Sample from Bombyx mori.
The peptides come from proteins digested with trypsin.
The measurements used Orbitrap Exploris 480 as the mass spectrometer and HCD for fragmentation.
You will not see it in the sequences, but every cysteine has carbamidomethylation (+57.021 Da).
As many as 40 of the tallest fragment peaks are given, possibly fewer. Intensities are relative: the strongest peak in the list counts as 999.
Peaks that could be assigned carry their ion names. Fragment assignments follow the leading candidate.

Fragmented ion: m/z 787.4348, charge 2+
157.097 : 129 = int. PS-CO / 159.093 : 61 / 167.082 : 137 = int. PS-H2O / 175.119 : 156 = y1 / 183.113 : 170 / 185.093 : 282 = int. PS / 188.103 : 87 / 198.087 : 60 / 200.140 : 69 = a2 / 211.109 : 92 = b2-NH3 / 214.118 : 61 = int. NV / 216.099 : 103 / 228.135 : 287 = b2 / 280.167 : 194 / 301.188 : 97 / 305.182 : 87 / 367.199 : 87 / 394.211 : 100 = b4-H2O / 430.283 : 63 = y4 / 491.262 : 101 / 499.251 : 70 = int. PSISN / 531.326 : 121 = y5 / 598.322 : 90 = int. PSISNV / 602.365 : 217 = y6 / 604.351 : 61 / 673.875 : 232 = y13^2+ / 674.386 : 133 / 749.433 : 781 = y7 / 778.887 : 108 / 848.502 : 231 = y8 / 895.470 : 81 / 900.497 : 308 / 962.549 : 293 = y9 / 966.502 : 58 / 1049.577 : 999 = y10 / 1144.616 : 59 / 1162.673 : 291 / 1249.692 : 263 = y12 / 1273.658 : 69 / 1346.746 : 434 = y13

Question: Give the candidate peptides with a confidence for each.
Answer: LNPSISNVFATAALR, probability 90%

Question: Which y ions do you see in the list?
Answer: y1, y4, y5, y6, y7, y8, y9, y10, y12 and y13.

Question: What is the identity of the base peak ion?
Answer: m/z 1049.577 is identified as y10, representing the last 10 residues (SNVFATAALR), charge 1+.

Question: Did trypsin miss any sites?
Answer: None were missed.

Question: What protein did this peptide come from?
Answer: Hemolin (A0A8R1WM82), residues 1047 to 1061 (not unique: other genes encoding it, 1).